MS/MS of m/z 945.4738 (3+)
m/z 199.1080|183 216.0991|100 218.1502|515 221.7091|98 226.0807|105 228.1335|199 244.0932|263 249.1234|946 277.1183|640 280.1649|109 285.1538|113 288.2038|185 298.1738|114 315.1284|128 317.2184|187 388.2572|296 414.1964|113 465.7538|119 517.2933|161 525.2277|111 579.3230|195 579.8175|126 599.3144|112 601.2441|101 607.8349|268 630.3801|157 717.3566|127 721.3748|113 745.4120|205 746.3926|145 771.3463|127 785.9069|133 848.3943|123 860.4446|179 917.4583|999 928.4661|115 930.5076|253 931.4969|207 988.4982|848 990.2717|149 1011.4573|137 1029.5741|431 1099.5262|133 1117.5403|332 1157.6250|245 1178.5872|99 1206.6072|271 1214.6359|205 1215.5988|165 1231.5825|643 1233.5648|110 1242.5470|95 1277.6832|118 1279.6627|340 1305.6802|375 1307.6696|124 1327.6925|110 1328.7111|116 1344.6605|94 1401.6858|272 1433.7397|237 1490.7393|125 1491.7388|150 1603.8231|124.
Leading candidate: FEPTVFRDTLVQGLNEAGDDLEAVAK - confident
Monoisotopic mass: 2833.4134 Da | Matched intensity: 69% | Backbone bonds with an ion: 16 of 25 | Observed mass: 2833.400 Da
Labelled peaks:
* 917.4583 = y_9
* 249.1234 = a_2
* 988.4982 = y_10
* 1231.5825 = y_12
* 277.1183 = b_2
* 218.1502 = y_2
* 1305.6802 = b_11
* 1279.6627 = y_24^2
* 1117.5403 = y_11
* 388.2572 = y_4
* 1401.6858 = y_14
* 1206.6072 = b_10
* 244.0932 = internal-NE
* 1433.7397 = b_12
* 745.4120 = y_7
* 228.1335 = internal-VQ
* 317.2184 = y_3
* 199.1080 = internal-PT
* 860.4446 = y_8
* 1215.5988 = b_22-NH3^2
* 517.2933 = y_5
* 630.3801 = y_6
* 1491.7388 = b_13 isotope
* 1099.5262 = y_11-H2O
* 315.1284 = internal-NEA
* 1490.7393 = b_13
* 1603.8231 = b_14
* 1277.6832 = a_11
* 298.1738 = internal-PTV
* 414.1964 = internal-GLNE
* 285.1538 = internal-VQG
* 280.1649 = internal-PTV-H2O
* 226.0807 = internal-NE-H2O
* 216.0991 = internal-NE-CO
* 1344.6605 = y_13

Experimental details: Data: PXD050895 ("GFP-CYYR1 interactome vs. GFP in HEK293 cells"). The sample originates from Homo sapiens. Experimental condition: strain: HEK293; material: cell lysate; extract: GFP-Trap affinity pull-down. Digestion enzyme: trypsin. The mass spectrometer used was Q Exactive HF-X, with HCD as the fragmentation method.